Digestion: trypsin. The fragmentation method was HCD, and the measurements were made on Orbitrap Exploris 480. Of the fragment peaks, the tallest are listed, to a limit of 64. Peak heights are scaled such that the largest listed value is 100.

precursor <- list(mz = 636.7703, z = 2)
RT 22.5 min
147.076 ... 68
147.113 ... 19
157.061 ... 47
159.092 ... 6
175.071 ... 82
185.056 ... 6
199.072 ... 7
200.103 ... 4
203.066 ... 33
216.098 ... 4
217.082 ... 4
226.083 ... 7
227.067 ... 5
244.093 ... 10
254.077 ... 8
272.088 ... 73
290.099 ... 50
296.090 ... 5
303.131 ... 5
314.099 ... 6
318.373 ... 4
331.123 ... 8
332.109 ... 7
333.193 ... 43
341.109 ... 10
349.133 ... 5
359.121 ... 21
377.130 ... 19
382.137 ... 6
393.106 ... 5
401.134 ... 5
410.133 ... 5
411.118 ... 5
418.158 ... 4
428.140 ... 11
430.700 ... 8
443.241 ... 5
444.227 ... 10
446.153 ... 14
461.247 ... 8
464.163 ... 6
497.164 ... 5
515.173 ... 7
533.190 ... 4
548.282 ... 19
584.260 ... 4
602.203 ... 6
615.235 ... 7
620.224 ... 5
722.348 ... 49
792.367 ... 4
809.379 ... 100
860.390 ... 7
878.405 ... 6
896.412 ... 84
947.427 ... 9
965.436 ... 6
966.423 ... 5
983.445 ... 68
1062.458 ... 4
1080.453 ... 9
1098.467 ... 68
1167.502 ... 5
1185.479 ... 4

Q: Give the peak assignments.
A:
147.113,y1 +K
333.193,y2 +W
461.247,y3 +Q
548.282,y4 +S
722.348,y6 +SS
809.379,y7 +S
896.412,y8 +S
983.445,y9 +S
1098.467,y10 +D
175.071,b2 +SS
290.099,b3 +D
377.130,b4 +S
464.163,b5 +S
443.241,y3-H2O
444.227,y3-NH3
878.405,y8-H2O
965.436,y9-H2O
966.423,y9-NH3
1080.453,y10-H2O
1167.502,y11-H2O
157.061,b2-H2O
272.088,b3-H2O
359.121,b4-H2O
446.153,b5-H2O
147.076,a2
349.133,a4
185.056,int. SD-H2O
203.066,int. SD
216.098,int. SQ
303.131,int. SSQ
159.092,immonium W

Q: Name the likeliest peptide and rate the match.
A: SSDSSSSSSQWK (0.99)

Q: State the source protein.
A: Tardigrade-unique protein with predicted mitochondria targeting peptide 3 (ATPM3, A0A0E3VIU6, Ramazzottius varieornatus), residues 46 to 57.

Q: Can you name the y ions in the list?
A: y1, y2, y3, y4, y6, y7, y8, y9 and y10.

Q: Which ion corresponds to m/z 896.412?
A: The ion y8 gives the peak at m/z 896.412; it corresponds to the last 8 residues (SSSSSQWK), charge 1+.